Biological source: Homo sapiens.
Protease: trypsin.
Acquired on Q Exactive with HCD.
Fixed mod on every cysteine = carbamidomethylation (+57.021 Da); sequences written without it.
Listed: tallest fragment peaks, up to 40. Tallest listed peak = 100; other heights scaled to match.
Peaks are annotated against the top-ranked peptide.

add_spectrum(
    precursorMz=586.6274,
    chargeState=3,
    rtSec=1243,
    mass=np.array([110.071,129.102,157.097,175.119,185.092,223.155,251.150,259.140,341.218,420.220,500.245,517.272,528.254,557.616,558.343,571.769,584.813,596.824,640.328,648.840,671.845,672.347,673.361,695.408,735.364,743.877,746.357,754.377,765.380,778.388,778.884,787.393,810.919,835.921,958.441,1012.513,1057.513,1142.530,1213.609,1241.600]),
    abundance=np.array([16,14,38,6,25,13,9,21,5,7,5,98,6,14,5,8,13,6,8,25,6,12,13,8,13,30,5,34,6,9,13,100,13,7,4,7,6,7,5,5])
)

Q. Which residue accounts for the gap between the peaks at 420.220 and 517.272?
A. Gap of 97.052 observed, consistent with residue mass 97.053 for proline (P).

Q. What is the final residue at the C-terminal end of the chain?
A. Arginine, R.

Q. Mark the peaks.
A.
y1 +R	175.119
y4 +STG	420.220
y5 +P	517.272
y5(2+)	259.140
y7 +GV	673.361
y10 +PNQ	1012.513
y11(2+) +R	584.813
y12(2+) +Q	648.840
y13(2+) +W(kyn)	743.877
y14(2+) +S	787.393
y15(2+) +P	835.921
y15(3+)	557.616
b2 +SP	185.092
b6	746.357
b10	1142.530
b10(2+)	571.769
b11 +V	1241.600
y5-NH3	500.245
y12-NH3(2+)	640.328
y13-NH3(2+)	735.364
y14-H2O(2+)	778.388
y14-NH3(2+)	778.884
a2	157.097
a11	1213.609

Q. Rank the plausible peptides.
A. SPSW(kyn)QRPNQGVPSTGR [high, 90%]